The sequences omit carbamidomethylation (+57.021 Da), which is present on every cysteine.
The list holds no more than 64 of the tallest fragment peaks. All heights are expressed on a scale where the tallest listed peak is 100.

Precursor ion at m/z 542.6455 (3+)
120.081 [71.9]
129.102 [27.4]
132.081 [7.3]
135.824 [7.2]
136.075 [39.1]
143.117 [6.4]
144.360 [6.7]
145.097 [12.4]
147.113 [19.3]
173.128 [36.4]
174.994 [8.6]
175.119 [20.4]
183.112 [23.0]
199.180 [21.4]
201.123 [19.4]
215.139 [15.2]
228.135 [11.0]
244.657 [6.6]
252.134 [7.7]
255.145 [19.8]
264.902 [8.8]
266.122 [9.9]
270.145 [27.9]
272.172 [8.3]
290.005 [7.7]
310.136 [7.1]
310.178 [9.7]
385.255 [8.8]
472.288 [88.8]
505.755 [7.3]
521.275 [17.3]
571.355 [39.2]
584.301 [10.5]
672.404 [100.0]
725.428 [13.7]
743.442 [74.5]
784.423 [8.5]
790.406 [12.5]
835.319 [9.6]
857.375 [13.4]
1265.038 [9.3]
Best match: KKQSPALINAIDAEK [90%]
Matched intensity: 18%
Bond coverage: 4 of 14
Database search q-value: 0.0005
From protein: Bacteroides conjugative transposon BmgA/MocA-like protein (Fjoh_4380, A5FBN5)
Position in protein: 159-173
Observed mass: 1624.915 Da
Matched peaks:
- b4, 472.288
- b2++, 129.102
- y1, 147.113
- b4-NH3++, 228.135
- b3, 385.255

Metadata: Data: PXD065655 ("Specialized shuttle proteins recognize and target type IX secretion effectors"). The material is from Flavobacterium johnsoniae. The sample: strain: CJ1827 (streptomycin-resistant derivative of ATCC 17061); material: cell lysate; medium: Casitone Yeast Extract (CYE); extract: anti-GFP co-immunoprecipitation after DSSO cross-linking. Enzyme used for proteolysis: trypsin. MS/MS acquired on Q Exactive Plus. Fragment m/z values are singly charged equivalents where a charge could be assigned, and as recorded otherwise.